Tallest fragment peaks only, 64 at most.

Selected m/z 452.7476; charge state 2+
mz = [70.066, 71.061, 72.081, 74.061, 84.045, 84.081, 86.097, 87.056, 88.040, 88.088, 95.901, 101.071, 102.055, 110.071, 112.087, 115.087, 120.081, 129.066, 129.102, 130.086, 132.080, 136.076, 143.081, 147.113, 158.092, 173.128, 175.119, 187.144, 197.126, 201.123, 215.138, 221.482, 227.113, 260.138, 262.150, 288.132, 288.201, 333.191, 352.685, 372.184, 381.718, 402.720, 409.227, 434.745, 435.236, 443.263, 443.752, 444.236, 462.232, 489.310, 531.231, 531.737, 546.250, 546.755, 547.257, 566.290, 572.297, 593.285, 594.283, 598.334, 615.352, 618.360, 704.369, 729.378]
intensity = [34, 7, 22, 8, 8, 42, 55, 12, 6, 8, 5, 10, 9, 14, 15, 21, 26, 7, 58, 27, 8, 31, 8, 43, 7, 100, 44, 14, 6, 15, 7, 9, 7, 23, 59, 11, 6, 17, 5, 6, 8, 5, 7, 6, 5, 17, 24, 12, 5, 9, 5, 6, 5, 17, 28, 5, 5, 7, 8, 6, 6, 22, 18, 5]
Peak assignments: imm E-H2O (84.045); imm K-NH3 (84.081); imm L/I (86.097); imm N (87.056); imm E (102.055); y1-H2O (129.102); y1-NH3 (130.086); y1 (147.113); a2 (173.128); b2 (201.123); y2 (333.191); y5(2+) (352.685); int NKE (372.184); y6(2+) (409.227); b4 (443.263); precursor-NH3(2+) (444.236); y3 (462.232); b5 (572.297); y5 (704.369)
Best candidate: SLNKEWK (confidence 95%)
Elemental formula: C41H65N11O12; Calculated mass: 903.4814 Da; Precursor error: -0.8 ppm; Matched intensity: 44%; Observed mass: 903.481 Da; Order not shown by the fragments: N3-K4

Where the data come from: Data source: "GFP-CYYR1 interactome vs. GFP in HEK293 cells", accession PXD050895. Derived from Homo sapiens. The protease used was trypsin. Acquired on Q Exactive HF-X with HCD.